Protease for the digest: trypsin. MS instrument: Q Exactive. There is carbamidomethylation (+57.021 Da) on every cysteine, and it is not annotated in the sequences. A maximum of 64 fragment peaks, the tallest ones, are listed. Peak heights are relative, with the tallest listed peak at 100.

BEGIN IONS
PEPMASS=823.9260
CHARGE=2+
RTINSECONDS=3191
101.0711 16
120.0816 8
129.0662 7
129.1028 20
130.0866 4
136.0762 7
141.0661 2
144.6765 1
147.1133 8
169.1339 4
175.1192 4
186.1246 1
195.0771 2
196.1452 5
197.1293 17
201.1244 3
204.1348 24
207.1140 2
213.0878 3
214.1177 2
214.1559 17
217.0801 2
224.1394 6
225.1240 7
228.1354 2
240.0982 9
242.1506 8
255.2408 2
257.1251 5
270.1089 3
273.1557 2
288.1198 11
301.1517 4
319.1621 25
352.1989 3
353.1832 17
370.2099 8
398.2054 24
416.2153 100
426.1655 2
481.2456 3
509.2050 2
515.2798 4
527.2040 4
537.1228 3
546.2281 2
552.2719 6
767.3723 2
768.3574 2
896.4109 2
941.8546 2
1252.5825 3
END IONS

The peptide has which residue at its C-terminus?
That is lysine (K).

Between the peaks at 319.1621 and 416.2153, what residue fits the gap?
A residue mass of 97.0528, that of proline (P), matches the observed gap of 97.0532.

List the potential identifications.
QLQQADTFSLVPN[Deamidated]GK
ID confidence: 99%

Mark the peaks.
{"y4": 416.22, "y3": 319.16, "y2": 204.13, "y4-H2O": 398.21, "y1-H2O": 129.10, "int. VP": 197.13, "a2": 214.16, "b3-NH3": 353.18, "a1": 101.07, "int. ADT": 288.12, "b3": 370.21, "b2": 242.15, "immonium F": 120.08, "y1": 147.11, "b2-NH3": 225.12, "b2-H2O": 224.14, "int. QQ": 257.13, "y5": 515.28, "y3-H2O": 301.15, "int. VP-CO": 169.13, "y1-NH3": 130.09, "b3-H2O": 352.20, "int. PN[Deamidated]": 213.09, "b4-NH3": 481.25, "int. SL": 201.12, "int. PN[Deamidated]G": 270.11, "b7-NH3": 768.36, "b7-H2O": 767.37, "y2-H2O": 186.12}

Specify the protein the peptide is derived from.
M18 family aminopeptidase (apeB, A0A0B7GVI8, Treponema phagedenis), residues 35 to 49.

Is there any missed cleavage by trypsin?
No missed cleavages.

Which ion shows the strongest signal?
Ion y4 is the peak at m/z 416.2153: the last 4 residues (PNGK), charge 1+.